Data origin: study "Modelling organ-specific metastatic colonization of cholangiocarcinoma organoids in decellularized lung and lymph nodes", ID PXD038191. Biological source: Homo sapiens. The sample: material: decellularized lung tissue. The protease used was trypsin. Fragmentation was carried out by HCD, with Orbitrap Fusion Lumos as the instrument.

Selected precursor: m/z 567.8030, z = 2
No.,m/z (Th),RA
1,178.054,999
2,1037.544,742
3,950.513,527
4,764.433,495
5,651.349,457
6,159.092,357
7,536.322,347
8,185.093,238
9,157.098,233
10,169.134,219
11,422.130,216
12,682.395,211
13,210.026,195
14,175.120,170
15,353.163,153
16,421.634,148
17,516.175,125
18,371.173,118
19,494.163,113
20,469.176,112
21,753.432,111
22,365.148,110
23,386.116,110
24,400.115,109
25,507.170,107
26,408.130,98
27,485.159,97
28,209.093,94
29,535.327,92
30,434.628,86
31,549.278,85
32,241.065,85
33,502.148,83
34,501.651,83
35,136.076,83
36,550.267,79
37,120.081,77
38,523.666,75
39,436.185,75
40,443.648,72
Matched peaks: 175.120 (y(1)), 536.322 (y(4)), 651.349 (y(5)), 764.433 (y(6)), 950.513 (y(7)), 1037.544 (y(8)), 185.093 (b(2)), 371.173 (b(3)), 353.163 (b(3)-H2O), 157.098 (a(2)), 120.081 (immonium F), 159.092 (immonium W)
Likeliest peptide: PSWIDTFIR (99%)
Theoretical neutral mass: 1133.5869 Da
Bond coverage: 6 of 8
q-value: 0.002
Protein's organism: Homo sapiens